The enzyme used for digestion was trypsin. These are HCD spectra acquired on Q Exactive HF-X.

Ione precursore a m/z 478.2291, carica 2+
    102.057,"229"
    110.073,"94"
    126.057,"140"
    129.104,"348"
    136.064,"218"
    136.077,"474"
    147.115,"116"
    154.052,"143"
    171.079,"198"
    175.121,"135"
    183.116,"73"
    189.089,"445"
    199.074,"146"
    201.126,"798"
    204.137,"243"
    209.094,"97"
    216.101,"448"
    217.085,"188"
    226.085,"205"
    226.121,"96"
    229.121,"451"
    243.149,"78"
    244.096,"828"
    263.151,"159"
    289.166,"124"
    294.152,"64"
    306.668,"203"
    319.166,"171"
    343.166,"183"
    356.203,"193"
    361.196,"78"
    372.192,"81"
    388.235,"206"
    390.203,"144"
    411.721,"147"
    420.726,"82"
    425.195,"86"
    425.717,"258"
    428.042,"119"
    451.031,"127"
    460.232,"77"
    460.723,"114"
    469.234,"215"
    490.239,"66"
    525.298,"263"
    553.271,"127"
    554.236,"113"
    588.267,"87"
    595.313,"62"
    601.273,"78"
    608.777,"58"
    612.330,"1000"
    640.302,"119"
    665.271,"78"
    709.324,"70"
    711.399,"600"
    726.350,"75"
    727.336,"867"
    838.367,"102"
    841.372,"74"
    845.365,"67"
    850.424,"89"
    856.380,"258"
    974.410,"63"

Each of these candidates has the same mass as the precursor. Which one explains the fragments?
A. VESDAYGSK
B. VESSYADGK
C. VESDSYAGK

Chosen: B (VESSYADGK). Matching b and y ions: 6 for A, 9 for B and 6 for C.

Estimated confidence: 99%
Interpreted peaks: 102.057 immonium E | 129.104 y1-H2O | 136.077 immonium Y | 147.115 y1 | 201.126 a2 | 204.137 y2 | 229.121 b2 | 244.096 int ADG | 319.166 y3 | 372.192 y4-H2O | 390.203 y4 | 553.271 y5 | 640.302 y6 | 709.324 y7-H2O | 727.336 y7 | 838.367 y8-H2O | 856.380 y8